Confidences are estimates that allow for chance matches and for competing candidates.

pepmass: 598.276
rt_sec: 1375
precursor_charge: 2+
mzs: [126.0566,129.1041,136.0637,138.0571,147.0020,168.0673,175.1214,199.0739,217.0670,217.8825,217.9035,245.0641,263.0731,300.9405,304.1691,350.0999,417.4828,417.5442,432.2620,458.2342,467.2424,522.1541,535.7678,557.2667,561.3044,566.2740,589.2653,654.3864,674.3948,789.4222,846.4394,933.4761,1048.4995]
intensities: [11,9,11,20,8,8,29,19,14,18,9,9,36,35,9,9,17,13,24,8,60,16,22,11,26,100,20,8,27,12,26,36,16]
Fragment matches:
175.1214 y1
304.1691 y2
432.2620 y3
561.3044 y4
674.3948 y5
789.4222 y6
846.4394 y7
933.4761 y8
467.2424 y8 2+
1048.4995 y9
263.0731 b2
350.0999 b3
522.1541 b5
458.2342 y8-H2O 2+
199.0739 b2-CH4SO
245.0641 b2-H2O
566.2740 p-CH4SO 2+
589.2653 p-H2O 2+
What it could be:
  M[+15.9949]DSGDIEKER, secure
Modified residues: oxidation on M1 | Chemical formula: C46H78N14O21S | Calculated monoisotopic mass: 1194.5187 Da | Intensity explained: 69% | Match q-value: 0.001 | Organism: Carnobacterium maltaromaticum | Measured neutral mass: 1194.537 Da | Residues the ladder does not order: none

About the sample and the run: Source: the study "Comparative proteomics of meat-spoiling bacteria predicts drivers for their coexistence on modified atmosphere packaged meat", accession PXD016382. The sample: material: bacterial cells; medium: meat simulation medium; time: exponential growth phase. The enzyme used for digestion was trypsin. Instrument used: Q Exactive HF-X. Fragmentation used: HCD.